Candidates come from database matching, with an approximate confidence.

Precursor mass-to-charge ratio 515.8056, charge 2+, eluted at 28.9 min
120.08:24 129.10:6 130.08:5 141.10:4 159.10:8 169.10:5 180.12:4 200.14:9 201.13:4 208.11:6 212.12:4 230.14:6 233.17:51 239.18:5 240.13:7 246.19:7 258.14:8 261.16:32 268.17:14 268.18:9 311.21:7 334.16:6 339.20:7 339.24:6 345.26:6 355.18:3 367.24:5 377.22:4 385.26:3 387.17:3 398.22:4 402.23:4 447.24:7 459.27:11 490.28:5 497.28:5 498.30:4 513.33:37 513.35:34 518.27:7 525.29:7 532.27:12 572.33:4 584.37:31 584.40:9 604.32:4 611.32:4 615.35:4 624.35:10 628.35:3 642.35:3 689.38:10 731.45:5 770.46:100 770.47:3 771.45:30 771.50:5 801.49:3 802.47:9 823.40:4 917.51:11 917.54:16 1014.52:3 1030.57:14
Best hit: IFWAPAVVK
Match confidence: fairly confident
Calculated monoisotopic mass: 1029.6011 Da
Mass error: -4.4 ppm
Cleavages seen: 5 of 8
Residues the ladder does not order: P5-V7, V8-K9
Peak identities:
- 120.08: imm F
- 233.17: a_2
- 240.13: int(APA)
- 246.19: y_2
- 261.16: b_2
- 377.22: y_7-17(2+)
- 447.24: b_3
- 459.27: y_8(2+)
- 490.28: a_4
- 513.33: y_5
- 518.27: b_4
- 584.37: y_6
- 770.46: y_7
- 917.51: y_8

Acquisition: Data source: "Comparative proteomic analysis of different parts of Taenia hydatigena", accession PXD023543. The sample under study is from Taenia hydatigena. Protease for the digest: trypsin. The mass spectrometer used for acquisition was TripleTOF 5600.